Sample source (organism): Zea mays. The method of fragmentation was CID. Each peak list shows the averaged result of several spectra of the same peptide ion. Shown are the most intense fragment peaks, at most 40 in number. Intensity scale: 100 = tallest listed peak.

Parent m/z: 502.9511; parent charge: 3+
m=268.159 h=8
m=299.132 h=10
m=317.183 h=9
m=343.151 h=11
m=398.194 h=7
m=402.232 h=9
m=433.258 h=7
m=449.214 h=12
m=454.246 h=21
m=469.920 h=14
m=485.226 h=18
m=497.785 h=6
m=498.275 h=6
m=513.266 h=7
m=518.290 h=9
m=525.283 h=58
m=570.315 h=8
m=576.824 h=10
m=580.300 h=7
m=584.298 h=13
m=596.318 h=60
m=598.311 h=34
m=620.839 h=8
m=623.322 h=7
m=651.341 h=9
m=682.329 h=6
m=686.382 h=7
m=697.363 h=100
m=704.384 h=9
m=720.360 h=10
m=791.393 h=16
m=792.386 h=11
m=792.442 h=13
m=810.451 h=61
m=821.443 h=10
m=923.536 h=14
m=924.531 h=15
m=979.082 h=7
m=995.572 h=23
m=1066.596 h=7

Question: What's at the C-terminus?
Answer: Arginine (R).

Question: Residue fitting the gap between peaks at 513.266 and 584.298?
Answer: Between the peaks lies a gap of 71.032, matching alanine (A), for which the residue mass is 71.037.

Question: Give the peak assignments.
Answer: [(317.183, "y3"), (454.246, "y4"), (525.283, "y5"), (596.318, "y6"), (923.536, "y9"), (497.785, "y10 2+"), (576.824, "y12 2+"), (704.384, "y15 2+"), (469.920, "y15 3+"), (268.159, "b3"), (513.266, "b6"), (584.298, "b7"), (697.363, "b8"), (810.451, "b9"), (792.442, "b9-H2O"), (343.151, "internal-PASS"), (485.226, "internal-PASSAA"), (924.531, "y9 iso1")]

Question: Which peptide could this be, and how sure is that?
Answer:
1) VPASSAALLTAAHAAR, firm, 99%